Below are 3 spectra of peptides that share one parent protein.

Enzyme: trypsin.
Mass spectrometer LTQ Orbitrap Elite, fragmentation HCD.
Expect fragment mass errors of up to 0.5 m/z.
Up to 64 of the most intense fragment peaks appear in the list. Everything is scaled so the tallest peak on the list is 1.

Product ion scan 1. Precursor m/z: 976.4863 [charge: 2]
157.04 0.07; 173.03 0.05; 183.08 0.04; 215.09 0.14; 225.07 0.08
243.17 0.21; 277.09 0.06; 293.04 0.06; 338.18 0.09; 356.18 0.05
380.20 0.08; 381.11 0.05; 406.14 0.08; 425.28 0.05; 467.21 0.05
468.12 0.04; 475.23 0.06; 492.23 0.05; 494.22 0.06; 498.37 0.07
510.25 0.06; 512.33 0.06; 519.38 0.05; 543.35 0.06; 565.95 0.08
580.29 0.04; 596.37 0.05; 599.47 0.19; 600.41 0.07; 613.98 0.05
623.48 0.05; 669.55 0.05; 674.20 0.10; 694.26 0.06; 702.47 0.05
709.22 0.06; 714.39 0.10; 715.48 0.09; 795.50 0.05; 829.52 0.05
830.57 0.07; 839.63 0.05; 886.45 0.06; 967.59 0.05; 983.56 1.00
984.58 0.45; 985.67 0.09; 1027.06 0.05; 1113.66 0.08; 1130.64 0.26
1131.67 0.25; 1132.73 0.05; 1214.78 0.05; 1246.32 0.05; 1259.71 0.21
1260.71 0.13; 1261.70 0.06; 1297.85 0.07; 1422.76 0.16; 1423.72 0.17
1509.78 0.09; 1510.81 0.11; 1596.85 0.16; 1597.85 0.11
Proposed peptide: ELLSSYEFPGDDTPIIR (prob. 0.99)
Peaks accounted for: 215.09: a2; 225.07: b2-H2O; 243.17: b2; 338.18: b3-H2O; 356.18: b3; 425.28: b4-H2O; 492.23: y9++; 498.37: y4; 512.33: b5-H2O; 565.95: y10++; 599.47: y5; 600.41: y5 13C; 714.39: y6; 829.52: y7; 886.45: y8; 967.59: parent-H2O++; 983.56: y9; 984.58: y9 13C; 1113.66: y10-NH3; 1130.64: y10; 1259.71: y11; 1260.71: y11 13C; 1422.76: y12; 1423.72: y12 13C; 1509.78: y13; 1596.85: y14; 1597.85: y14 13C

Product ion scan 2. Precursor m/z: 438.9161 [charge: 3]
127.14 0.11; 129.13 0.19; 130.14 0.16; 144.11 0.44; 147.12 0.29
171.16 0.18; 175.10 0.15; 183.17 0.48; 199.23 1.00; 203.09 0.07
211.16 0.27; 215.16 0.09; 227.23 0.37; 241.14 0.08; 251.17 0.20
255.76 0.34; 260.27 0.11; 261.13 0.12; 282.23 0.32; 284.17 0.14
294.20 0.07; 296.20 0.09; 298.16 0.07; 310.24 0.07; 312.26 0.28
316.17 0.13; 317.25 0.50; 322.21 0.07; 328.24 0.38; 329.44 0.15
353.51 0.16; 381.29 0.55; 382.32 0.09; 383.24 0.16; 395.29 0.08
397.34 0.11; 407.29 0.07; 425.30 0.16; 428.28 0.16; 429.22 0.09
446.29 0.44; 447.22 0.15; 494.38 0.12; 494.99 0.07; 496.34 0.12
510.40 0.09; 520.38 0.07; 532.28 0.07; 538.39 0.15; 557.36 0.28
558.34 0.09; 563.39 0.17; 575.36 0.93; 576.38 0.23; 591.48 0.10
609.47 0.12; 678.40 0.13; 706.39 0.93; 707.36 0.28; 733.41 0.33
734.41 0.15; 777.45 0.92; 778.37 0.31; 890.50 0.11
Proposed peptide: LITPIAMEEGLK (prob. 0.99)
Peaks accounted for: 129.13: y1-H2O; 147.12: y1; 199.23: a2; 227.23: b2; 260.27: y2; 296.20: b6-H2O++; 310.24: b3-H2O; 317.25: y3; 328.24: b3; 397.34: a4; 407.29: b4-H2O; 425.30: b4; 428.28: y4-H2O; 446.29: y4; 447.22: y4 13C; 494.38: y9++; 510.40: a5; 520.38: b5-H2O; 538.39: b5; 557.36: y5-H2O; 575.36: y5; 576.38: y5 13C; 609.47: b6; 706.39: y6; 707.36: y6 13C; 777.45: y7; 778.37: y7 13C; 890.50: y8

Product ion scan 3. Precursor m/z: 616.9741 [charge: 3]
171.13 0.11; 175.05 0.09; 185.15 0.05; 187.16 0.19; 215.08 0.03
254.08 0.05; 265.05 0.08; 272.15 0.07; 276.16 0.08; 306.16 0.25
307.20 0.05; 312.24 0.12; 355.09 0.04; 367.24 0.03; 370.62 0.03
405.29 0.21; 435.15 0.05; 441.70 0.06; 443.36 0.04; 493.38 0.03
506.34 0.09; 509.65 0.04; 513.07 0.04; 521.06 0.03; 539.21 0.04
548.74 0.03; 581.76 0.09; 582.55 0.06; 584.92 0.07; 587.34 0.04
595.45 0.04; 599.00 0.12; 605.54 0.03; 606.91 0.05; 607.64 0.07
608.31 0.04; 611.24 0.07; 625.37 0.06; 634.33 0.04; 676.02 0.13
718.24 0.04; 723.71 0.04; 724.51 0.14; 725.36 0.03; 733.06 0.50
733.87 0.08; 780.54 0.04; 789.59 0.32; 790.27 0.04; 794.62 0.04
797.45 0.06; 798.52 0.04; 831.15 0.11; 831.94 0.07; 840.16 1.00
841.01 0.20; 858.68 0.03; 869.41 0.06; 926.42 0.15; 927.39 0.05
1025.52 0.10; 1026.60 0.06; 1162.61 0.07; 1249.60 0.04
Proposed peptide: GITINTSHVEYQTETR (prob. 0.99)
Peaks accounted for: 171.13: b2; 175.05: y1; 272.15: b3; 276.16: y2; 367.24: b4-H2O; 405.29: y3; 506.34: y4; 581.76: y9++; 608.31: b11++; 625.37: y10++; 634.33: y5; 676.02: y11++; 733.06: y12++; 789.59: y13++; 797.45: y6; 798.52: y6 13C; 831.15: y14-H2O++; 840.16: y14++; 926.42: y7; 927.39: y7 13C; 1025.52: y8; 1026.60: y8 13C; 1162.61: y9; 1249.60: y10

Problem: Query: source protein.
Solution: Elongation factor Tu (tuf, B8I5N8, Ruminiclostridium cellulolyticum).

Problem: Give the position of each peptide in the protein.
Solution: GITINTSHVEYQTETR (60-75), ELLSSYEFPGDDTPIIR (156-172), LITPIAMEEGLK (369-380).

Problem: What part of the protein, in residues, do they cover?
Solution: 45 of 400 amino acid residues (11%).